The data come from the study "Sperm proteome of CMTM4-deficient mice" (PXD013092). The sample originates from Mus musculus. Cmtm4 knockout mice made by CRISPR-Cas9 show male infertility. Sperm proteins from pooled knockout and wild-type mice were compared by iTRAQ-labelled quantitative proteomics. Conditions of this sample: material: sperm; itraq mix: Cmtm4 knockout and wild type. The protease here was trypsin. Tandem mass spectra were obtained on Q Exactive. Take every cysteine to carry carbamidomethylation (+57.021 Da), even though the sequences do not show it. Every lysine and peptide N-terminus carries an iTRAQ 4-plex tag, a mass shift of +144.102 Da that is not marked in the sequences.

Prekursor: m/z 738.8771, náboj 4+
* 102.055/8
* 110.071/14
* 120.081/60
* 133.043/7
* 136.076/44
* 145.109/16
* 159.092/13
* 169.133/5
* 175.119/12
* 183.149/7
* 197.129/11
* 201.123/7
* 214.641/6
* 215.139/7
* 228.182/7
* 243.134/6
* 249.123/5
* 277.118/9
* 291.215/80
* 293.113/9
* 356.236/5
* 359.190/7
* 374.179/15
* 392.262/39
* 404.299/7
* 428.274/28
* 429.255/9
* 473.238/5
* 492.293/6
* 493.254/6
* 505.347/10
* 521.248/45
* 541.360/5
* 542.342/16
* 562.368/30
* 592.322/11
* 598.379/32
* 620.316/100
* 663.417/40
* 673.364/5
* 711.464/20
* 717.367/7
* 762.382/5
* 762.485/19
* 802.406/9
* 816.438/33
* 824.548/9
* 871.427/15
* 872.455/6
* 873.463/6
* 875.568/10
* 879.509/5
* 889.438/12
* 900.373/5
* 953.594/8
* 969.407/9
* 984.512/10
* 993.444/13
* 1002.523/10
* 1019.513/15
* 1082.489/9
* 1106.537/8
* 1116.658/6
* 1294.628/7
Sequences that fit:
- NDFVPVFESSSNSM[+15.9949]TFQIVTGLTK: secure, 99%
Theoretical neutral mass: 2951.4830 Da
Precursor error: -1.3 ppm
Backbone bonds with an ion: 12 of 23
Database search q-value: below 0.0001
Protein match: CUB and zona pellucida-like domain-containing protein 1 (Cuzd1, P70412)
Residues: 110-133
Neutral mass: 2951.479 Da
What each peak is: y1 291.215; y2 392.262; y3 505.347; y4 562.368; y5 663.417; y6 762.485; y7 875.568; b2 374.179; b3 521.248; b4 620.316; b5 717.367; b6 816.438; a3 493.254; a4 592.322; int VP-CO 169.133; int VP 197.129; int VT 201.123; int LT 215.139; int TF 249.123; int FE 277.118; int PVFE 473.238; Imm-E 102.055; Imm-F 120.081; whole tag 145.109